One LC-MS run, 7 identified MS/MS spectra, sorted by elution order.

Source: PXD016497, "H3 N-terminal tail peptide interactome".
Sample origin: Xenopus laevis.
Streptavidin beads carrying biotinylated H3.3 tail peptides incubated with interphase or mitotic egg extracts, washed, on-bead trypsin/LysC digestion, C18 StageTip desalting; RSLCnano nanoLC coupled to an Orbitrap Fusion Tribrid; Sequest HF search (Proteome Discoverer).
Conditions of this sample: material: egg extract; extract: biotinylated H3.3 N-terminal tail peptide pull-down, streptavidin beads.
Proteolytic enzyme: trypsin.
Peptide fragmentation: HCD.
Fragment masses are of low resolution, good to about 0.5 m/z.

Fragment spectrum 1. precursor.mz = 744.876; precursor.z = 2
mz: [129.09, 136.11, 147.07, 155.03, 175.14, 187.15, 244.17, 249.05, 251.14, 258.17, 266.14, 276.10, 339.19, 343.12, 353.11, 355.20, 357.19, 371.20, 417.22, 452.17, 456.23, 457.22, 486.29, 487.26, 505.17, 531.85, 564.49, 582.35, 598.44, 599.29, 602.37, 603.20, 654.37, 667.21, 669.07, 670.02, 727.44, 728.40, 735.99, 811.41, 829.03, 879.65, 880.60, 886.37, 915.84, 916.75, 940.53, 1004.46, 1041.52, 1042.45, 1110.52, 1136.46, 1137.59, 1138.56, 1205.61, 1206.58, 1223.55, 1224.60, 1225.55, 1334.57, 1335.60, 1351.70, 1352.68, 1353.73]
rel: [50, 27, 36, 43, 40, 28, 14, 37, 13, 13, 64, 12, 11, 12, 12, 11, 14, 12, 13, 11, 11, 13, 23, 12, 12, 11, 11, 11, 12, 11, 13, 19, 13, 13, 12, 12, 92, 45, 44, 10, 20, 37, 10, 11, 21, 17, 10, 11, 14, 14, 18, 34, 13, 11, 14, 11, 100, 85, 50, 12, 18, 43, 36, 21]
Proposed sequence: HQSGSLLYGELER
Estimated confidence: 0.99
Competing matches: none
Peak annotations: y1+ 175.14 | y3+ 417.22 | y5+ 603.20 | y7+ 879.65 | y10+ 1136.46 | y11+ 1223.55 | y12+ 1351.70 | b2+ 266.14 | b3+ 353.11 | b8+ 886.37 | y11-H2O+ 1205.61 | y12-NH3+ 1334.57 | b2-NH3+ 249.05 | precursor-H2O++ 735.99 | Imm-Y 136.11 | y7+ 13C 880.60 | y10+ 13C 1137.59 | y11-H2O+ 13C 1206.58 | y11+ 13C 1224.60 | y12+ 13C 1352.68

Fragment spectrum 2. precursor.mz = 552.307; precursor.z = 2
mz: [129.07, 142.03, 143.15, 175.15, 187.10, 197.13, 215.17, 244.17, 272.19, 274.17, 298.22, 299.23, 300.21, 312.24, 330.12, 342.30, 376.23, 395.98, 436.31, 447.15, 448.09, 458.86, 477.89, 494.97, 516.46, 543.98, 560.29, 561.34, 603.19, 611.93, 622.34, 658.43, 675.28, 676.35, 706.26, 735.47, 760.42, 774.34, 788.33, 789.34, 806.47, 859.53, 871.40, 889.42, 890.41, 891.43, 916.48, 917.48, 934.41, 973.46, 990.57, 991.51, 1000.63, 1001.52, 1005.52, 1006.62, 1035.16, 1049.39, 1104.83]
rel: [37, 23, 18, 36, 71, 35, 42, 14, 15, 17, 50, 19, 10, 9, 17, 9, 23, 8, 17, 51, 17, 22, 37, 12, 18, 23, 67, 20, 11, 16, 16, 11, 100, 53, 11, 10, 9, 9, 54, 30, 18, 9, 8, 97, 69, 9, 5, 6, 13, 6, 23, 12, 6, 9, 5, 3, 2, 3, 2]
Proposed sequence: LTTLDLASNR
Estimated confidence: 0.99
Competing matches: none
From protein: Protein phosphatase 1 regulatory subunit 7 (ppp1r7.L, A0A974CW24)
Peak annotations: y1+ 175.15 | y3+ 376.23 | y4+ 447.15 | y5+ 560.29 | y6+ 675.28 | y7+ 788.33 | y8+ 889.42 | y9+ 990.57 | b2+ 215.17 | y8-H2O+ 871.40 | y9-NH3+ 973.46 | b2-H2O+ 197.13 | b3-H2O+ 298.22 | a2+ 187.10 | y4+ 13C 448.09 | y5+ 13C 561.34 | y6+ 13C 676.35 | y7+ 13C 789.34 | y8+ 13C 890.41 | y9+ 13C 991.51

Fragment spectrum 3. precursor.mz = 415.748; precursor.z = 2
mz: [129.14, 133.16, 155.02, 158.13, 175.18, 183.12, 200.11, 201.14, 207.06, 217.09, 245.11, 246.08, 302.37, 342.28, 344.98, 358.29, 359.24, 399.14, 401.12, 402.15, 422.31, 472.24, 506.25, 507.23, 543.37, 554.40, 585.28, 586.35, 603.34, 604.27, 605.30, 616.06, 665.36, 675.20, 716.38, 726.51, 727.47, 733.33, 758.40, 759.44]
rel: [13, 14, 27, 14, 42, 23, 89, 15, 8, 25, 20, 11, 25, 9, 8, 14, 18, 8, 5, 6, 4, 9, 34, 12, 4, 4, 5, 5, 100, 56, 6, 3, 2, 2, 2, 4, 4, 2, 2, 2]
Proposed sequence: NLPFLAR
Estimated confidence: 0.99
Competing matches: none
Peak annotations: y1+ 175.18 | y3+ 359.24 | y4+ 506.25 | y5+ 603.34 | y5++ 302.37 | y6+ 716.38 | b4+ 472.24 | b5+ 585.28 | y1-NH3+ 158.13 | y3-NH3+ 342.28 | y5-NH3+ 586.35 | a2+ 200.11 | y4+ 13C 507.23

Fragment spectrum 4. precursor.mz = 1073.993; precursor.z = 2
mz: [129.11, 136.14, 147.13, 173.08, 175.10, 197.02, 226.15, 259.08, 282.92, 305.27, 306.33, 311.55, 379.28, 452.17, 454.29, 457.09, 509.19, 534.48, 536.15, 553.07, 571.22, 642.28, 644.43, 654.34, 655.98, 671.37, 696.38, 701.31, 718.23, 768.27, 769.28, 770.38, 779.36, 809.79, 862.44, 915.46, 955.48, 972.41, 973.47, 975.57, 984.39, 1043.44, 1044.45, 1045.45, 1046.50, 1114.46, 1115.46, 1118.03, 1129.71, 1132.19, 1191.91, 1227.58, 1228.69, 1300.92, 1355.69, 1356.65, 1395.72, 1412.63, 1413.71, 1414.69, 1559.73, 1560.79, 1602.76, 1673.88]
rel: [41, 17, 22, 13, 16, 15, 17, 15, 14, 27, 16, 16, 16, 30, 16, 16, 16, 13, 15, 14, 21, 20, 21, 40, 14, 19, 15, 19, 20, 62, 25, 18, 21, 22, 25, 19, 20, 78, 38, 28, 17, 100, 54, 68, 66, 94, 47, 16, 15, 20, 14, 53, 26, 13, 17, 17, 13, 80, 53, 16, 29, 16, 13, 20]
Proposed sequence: GNSSQNFGQLAAGFNSDFSAK
Estimated confidence: 0.99
Competing matches: none
Peak annotations: y1+ 147.13 | y3+ 305.27 | y4+ 452.17 | y6+ 654.34 | y7+ 768.27 | y8+ 915.46 | y9+ 972.41 | y10+ 1043.44 | y11+ 1114.46 | y12+ 1227.58 | y13+ 1355.69 | y14+ 1412.63 | y15+ 1559.73 | y16+ 1673.88 | y20++ 1045.45 | b3+ 259.08 | y1-H2O+ 129.11 | y9-NH3+ 955.48 | y14-NH3+ 1395.72 | b5-NH3+ 457.09 | b6-NH3+ 571.22 | b7-NH3+ 718.23 | y7+ 13C 769.28 | y9+ 13C 973.47 | y10+ 13C 1044.45 | y11+ 13C 1115.46 | y12+ 13C 1228.69 | y13+ 13C 1356.65 | y14+ 13C 1413.71 | y15+ 13C 1560.79

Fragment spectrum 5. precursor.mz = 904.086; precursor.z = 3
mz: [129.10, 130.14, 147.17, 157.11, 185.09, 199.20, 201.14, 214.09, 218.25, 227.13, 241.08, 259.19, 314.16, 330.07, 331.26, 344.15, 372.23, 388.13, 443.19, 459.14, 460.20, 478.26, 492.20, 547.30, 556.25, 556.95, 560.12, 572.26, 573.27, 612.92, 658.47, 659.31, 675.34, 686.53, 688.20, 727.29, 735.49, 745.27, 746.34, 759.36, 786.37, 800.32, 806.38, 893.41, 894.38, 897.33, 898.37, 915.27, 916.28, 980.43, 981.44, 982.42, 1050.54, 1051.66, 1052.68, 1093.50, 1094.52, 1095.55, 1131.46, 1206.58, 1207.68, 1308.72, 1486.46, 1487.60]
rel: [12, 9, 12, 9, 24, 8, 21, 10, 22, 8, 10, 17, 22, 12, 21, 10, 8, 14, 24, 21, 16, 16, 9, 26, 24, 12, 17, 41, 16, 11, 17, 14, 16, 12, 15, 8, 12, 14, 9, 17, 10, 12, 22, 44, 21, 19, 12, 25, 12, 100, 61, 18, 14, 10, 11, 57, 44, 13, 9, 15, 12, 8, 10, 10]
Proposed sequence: IAEEEPMDTDQGSTLLSSMQSEIAK
Estimated confidence: 0.99
Competing matches: none
Peak annotations: y1+ 147.17 | y2+ 218.25 | y3+ 331.26 | y5+ 547.30 | y6+ 675.34 | y7+ 806.38 | y8+ 893.41 | y9+ 980.43 | y10+ 1093.50 | y11+ 1206.58 | b2+ 185.09 | b3+ 314.16 | b4+ 443.19 | b5+ 572.26 | b7+ 800.32 | b8+ 915.27 | b10+ 1131.46 | y1-H2O+ 129.10 | y2-NH3+ 201.14 | b8-H2O+ 897.33 | a2+ 157.11 | b5+ 13C 573.27 | y8+ 13C 894.38 | b8+ 13C 916.28 | y9+ 13C 981.44 | y10+ 13C 1094.52 | y11+ 13C 1207.68

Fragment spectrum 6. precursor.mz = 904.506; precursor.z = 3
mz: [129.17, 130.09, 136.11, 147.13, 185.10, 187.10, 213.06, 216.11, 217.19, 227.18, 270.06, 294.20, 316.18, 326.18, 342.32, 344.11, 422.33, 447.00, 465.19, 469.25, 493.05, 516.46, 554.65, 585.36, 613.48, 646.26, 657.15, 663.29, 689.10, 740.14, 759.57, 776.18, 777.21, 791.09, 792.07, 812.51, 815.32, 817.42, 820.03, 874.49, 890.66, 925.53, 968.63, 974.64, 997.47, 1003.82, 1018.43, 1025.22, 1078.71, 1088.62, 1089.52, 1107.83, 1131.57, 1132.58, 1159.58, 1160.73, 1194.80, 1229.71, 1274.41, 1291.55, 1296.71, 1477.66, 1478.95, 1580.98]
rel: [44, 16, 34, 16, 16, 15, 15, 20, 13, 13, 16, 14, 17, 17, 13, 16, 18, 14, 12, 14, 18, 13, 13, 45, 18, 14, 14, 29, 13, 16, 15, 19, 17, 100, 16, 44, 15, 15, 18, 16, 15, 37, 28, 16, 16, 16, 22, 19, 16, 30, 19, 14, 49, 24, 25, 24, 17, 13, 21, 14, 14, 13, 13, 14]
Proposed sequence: ADEAYLIGKGLPPVQAYLNIPDIIK
Estimated confidence: 0.99
Competing matches: none
From protein: Pyruvate carboxylase (LOC108715122, A0A1L8GCZ4)
Peak annotations: y1+ 147.13 | y5+ 585.36 | y8+ 925.53 | y9+ 1088.62 | y10+ 1159.58 | y14+ 1580.98 | y14++ 791.09 | y18++ 968.63 | y19++ 1025.22 | b3+ 316.18 | b6+ 663.29 | b10+ 1018.43 | b11+ 1131.57 | y1-H2O+ 129.17 | b8-H2O+ 815.32 | b24-H2O++ 1274.41 | b2+ or y3++ 187.10 | y18+++ or b6-NH3+ 646.26 | y7+ or b16++ 812.51 | Imm-Y 136.11 | y9+ 13C 1089.52 | b11+ 13C 1132.58

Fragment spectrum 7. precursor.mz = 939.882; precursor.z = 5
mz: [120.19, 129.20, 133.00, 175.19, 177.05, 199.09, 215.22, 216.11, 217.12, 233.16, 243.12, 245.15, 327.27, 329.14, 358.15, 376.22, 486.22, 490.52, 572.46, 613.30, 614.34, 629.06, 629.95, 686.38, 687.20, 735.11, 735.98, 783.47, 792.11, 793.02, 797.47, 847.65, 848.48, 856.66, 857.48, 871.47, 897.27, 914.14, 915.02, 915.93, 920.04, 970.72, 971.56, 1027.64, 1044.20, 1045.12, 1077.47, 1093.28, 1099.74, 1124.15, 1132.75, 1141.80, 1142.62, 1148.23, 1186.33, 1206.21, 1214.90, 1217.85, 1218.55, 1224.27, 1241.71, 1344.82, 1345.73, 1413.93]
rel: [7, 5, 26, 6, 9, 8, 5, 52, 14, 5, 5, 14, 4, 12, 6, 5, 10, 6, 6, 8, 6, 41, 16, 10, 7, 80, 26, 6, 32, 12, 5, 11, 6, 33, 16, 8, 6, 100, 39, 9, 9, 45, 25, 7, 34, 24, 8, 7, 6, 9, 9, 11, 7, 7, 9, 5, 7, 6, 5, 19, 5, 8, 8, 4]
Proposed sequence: TNIPFLQNVLNNNQFLHGTVDTQFIDENPDLFNLRPVQNR
Estimated confidence: 0.90
Competing matches: none
From protein: Pyruvate carboxylase (LOC108715122, A0A1L8GCZ4)
Peak annotations: y1+ 175.19 | y5+ 613.30 | y9++ 572.46 | y10++ 629.06 | y12++ 735.11 | y13++ 792.11 | y14++ 856.66 | y15++ 914.14 | y16++ 970.72 | y17++ 1044.20 | y23++ 1344.82 | y29+++ 1148.23 | y30+++ 1186.33 | b2+ 216.11 | b3+ 329.14 | b6+ 686.38 | b9+ 1027.64 | b2-NH3+ 199.09 | b7-NH3+ 797.47 | b20-H2O++ 1124.15 | Imm-F 120.19